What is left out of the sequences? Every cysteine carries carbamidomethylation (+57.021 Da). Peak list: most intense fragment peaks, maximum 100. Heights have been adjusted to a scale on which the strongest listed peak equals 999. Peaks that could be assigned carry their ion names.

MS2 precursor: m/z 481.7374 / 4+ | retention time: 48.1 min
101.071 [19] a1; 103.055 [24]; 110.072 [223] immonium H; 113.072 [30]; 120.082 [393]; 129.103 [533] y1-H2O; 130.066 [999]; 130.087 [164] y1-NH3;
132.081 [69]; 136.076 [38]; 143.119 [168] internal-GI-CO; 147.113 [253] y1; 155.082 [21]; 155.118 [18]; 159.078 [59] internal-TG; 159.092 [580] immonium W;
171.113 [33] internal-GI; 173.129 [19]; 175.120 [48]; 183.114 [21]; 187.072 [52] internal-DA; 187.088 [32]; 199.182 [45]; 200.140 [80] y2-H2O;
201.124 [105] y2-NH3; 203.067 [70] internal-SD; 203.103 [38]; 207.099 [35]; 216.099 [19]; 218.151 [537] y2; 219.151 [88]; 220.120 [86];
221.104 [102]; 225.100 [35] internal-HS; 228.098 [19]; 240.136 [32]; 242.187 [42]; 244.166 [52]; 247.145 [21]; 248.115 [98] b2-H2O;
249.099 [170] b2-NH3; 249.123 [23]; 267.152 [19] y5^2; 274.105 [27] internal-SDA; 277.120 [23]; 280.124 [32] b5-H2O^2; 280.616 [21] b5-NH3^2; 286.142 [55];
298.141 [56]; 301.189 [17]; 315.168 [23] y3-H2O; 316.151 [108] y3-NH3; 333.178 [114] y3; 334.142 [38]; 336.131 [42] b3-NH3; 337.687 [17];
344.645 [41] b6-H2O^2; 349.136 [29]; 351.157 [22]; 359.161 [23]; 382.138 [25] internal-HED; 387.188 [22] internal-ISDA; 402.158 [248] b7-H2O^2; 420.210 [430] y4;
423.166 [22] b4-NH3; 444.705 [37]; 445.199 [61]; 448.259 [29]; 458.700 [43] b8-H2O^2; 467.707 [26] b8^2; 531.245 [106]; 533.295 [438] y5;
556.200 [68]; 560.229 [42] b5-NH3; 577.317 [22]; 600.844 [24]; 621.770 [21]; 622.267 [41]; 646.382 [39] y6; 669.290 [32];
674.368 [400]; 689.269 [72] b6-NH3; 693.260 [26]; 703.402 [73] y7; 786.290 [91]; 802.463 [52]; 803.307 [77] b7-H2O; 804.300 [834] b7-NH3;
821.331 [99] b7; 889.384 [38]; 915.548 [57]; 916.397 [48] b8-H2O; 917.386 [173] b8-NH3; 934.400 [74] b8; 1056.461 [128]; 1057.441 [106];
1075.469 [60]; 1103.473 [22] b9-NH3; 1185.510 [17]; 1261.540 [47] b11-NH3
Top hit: QHSSHEDLWTGIISDAK
Confidence in the match: 99%
Not ruled out: -
Modified residues: none | Elemental formula: C83H126N24O29 | Calculated monoisotopic mass: 1922.9123 Da | Explained intensity: 62% | Bond coverage: 9 of 16 | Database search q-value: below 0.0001 | Neutral mass: 1922.920 Da | Order not shown by the fragments: Q1-D7, W9-T10

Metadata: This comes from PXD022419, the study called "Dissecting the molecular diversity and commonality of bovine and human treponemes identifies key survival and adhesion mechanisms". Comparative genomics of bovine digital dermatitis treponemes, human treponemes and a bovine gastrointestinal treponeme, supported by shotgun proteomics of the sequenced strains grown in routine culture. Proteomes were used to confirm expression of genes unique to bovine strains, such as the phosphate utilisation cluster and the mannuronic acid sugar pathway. Sample conditions: material: cell pellet. For digestion, trypsin was used. Mass spectrometer: Q Exactive.